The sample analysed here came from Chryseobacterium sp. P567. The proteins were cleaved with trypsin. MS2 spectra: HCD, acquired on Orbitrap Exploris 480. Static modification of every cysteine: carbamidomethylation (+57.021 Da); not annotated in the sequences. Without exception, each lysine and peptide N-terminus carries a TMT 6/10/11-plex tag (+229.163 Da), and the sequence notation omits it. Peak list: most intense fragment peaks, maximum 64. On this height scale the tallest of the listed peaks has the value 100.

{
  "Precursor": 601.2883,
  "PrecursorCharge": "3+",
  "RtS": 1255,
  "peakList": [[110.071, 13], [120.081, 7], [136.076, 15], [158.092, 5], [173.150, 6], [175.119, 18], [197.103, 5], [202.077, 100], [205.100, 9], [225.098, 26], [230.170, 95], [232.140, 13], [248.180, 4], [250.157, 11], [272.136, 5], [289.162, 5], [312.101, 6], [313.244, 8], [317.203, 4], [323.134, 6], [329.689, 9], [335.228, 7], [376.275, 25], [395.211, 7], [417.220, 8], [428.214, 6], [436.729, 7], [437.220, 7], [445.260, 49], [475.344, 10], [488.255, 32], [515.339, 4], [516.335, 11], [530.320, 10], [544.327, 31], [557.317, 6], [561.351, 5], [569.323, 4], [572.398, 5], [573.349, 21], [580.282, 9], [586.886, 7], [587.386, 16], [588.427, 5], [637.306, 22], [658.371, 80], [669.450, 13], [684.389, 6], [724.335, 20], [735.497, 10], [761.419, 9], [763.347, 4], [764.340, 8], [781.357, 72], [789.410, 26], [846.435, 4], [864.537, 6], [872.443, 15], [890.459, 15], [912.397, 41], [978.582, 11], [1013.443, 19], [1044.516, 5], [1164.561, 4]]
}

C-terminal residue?
Arginine, i.e. R.

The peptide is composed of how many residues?
Residue count: 14.

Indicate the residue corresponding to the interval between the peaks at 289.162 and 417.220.
Delta = 128.058; match: glutamine (Q) (residue mass 128.059).

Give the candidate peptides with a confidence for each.
  SQVNMTMGSGYQNR: almost certain, 99%

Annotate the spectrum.
immonium Y 136.076, y1-NH3 158.092, y1 175.119, intact tag 230.170, y2-NH3 272.136, y2 289.162, b1 317.203, y3 417.220, b2 445.260, a3 516.335, b3 544.327, y4 580.282, y5 637.306, b4 658.371, y6 724.335, a5 761.419, y7-H2O 763.347, y7 781.357, b5 789.410, b6-H2O 872.443, b6 890.459, y8 912.397, y9 1013.443

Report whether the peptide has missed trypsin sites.
No missed cleavages.